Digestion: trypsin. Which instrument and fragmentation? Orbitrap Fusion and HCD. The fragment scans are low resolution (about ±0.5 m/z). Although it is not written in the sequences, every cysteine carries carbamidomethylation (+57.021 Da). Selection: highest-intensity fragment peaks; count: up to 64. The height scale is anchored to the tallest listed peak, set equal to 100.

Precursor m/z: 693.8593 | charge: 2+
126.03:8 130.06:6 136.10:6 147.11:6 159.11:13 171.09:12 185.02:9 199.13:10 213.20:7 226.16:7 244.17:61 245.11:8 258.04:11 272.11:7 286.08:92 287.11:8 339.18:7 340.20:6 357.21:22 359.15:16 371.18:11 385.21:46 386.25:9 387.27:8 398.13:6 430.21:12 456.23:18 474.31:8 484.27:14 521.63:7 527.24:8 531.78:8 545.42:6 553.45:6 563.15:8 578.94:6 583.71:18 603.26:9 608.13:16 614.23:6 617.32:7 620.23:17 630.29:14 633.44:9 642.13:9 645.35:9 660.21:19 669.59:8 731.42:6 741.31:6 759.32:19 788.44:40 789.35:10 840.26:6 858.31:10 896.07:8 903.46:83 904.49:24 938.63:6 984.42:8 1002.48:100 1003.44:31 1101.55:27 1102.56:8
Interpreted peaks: -
Suggested sequence: unknown
Neutral mass: 1385.704 Da